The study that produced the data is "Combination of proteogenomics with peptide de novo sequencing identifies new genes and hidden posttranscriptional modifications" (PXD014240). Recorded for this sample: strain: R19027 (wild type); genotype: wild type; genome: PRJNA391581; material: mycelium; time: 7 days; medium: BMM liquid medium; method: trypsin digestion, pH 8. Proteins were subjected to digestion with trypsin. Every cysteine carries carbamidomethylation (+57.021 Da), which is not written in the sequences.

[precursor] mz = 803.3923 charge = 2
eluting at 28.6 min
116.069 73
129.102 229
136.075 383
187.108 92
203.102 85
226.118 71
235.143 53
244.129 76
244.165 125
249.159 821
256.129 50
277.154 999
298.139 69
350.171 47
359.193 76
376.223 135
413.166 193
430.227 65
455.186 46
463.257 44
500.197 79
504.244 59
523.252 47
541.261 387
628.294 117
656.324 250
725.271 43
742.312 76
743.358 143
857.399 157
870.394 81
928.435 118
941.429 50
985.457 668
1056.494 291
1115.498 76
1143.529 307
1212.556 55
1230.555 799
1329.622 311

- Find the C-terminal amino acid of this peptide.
  Proline, symbol P.

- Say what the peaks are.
  116.069 y(1) +P | 244.165 y(2) +K | 359.193 y(3) +D | 430.227 y(4) +A | 656.324 y(6) +PE | 743.358 y(7) +S | 857.399 y(8) +N | 928.435 y(9) +A | 985.457 y(10) +G | 1056.494 y(11) +A | 1143.529 y(12) +S | 1230.555 y(13) +S | 1329.622 y(14) +V | 277.154 b(2) +LY | 376.223 b(3) +V | 463.257 b(4) +S | 541.261 y(5)-H2O | 1212.556 y(13)-H2O | 249.159 a(2) | 187.108 VS internal | 244.129 DK internal | 298.139 PEA internal | 350.171 YVS internal | 413.166 PEAD internal | 136.075 immonium Y

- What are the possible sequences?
  LYVSSAGANSPEADKP (high, 99%)

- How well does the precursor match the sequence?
  Error +1.1 ppm vs. calculated m/z 803.3914.